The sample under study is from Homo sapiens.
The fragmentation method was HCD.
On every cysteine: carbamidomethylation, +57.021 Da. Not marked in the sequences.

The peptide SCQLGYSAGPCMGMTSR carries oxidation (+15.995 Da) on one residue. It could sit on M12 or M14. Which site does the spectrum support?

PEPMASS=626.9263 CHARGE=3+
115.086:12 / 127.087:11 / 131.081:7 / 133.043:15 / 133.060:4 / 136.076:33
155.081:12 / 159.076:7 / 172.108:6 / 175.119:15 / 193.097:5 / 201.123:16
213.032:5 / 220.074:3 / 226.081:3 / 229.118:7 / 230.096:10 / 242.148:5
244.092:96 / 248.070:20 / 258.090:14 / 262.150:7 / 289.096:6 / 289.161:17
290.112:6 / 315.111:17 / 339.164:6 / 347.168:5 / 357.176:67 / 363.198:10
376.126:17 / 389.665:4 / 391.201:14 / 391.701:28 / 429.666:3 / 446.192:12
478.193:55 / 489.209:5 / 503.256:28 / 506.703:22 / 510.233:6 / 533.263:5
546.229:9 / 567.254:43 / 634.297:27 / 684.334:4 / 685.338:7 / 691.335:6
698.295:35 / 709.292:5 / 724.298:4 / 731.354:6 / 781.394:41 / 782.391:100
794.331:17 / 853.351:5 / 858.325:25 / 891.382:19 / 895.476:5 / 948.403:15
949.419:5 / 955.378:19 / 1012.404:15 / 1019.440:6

Localized to M14: SCQLGYSAGPCMGM[+15.9949]TSR. When tested against y4 at 510.233 and y5 at 567.254, the placement at M14 holds and the placement at M12 does not.

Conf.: 0.99
Fragment matches: y1 (175.119) | y2 (262.150) | y3 (363.198) | y4 (510.233) | y5 (567.254) | y6 (698.295) | y7 (858.325) | y7^2 (429.666) | y8 (955.378) | y8^2 (478.193) | y9 (1012.404) | y9^2 (506.703) | b2 (248.070) | b3 (376.126) | b4 (489.209) | b5 (546.229) | b6 (709.292) | y5-CH4SO (503.256) | y6-CH4SO (634.297) | y7-CH4SO (794.331) | y8-CH4SO (891.382) | y8-CH4SO^2 (446.192) | y9-CH4SO (948.403) | y10-CH4SO (1019.440) | a2 (220.074) | int. GPC (315.111) | immonium C(cam) (133.043) | immonium Y (136.076)